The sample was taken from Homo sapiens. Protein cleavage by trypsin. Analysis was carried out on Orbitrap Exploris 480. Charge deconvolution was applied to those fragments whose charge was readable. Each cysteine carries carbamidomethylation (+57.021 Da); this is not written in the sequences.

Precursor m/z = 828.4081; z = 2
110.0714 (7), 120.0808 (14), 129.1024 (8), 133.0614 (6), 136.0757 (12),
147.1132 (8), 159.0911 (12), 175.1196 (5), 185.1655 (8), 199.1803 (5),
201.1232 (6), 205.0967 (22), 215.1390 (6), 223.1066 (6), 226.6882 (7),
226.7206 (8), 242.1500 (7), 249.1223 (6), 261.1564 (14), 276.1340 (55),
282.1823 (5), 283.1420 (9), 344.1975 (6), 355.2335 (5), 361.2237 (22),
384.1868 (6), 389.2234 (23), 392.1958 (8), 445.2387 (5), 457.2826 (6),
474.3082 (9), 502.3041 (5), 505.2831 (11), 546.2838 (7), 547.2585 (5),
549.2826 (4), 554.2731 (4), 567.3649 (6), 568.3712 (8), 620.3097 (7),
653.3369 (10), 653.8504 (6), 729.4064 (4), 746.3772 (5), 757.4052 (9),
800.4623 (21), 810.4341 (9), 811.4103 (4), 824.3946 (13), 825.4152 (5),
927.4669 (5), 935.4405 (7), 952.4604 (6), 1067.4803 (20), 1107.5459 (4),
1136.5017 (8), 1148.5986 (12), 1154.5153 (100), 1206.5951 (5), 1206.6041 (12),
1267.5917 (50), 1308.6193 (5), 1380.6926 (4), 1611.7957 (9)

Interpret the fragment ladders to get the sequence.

From precursor m/z 828.4081 and charge 2+, the neutral mass comes to 1654.802 Da.

y ladder, starting at 19.018 for water plus a proton, read from the C-terminus:
y1 147.1132: +128.0954 = K
y2 261.1564: +114.0432 = N
y3 392.1958: +131.0394 = M
y4 505.2831: +113.0873 = L/I
y5 620.3097: +115.0266 = D
y7 824.3946: +204.0849 = a mass that would fit F + G
y8 952.4604: +128.0658 = Q
y9 1067.4803: +115.0199 = D
y10 1154.5153: +87.0350 = S
y11 1267.5917: +113.0764 = L/I
y12 1380.6926: +113.1009 = L/I
Subtracting the last y ion from MH+: 275.12 = a mass that would fit F + Q, or K + M(+15.99)

From the N-terminus, the b series, with one proton (1.007) as its origin:
b2 205.0967: +204.0894 = a mass that would fit F + G
b3 276.1340: +71.0373 = A
b4 389.2234: +113.0894 = L/I
b5 502.3041: +113.0807 = L/I

Result: [gap 204.0894]ALLSDQ[gap 204.0849]DLMNK, incomplete where a mass is shown. L = Leu or Ile.

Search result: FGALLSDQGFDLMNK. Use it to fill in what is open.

204.0894 = FG (calculated 204.090)
204.0849 = GF (calculated 204.090)
Total: 1654.802 Da calculated, 1654.802 Da from the precursor.

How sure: 99%
Peak labels: 120.0808 is imm(F), 129.1024 is y1-H2O, 147.1132 is y1, 201.1232 is LS internal, 205.0967 is b2, 242.1500 is GAL internal, 261.1564 is y2, 276.1340 is b3, 355.2335 is GALL internal, 361.2237 is a4, 389.2234 is b4, 392.1958 is y3, 474.3082 is a5, 502.3041 is b5, 505.2831 is y4, 620.3097 is y5, 824.3946 is y7, 935.4405 is y8-NH3, 952.4604 is y8, 1067.4803 is y9, 1136.5017 is y10-H2O, 1154.5153 is y10, 1267.5917 is y11, 1380.6926 is y12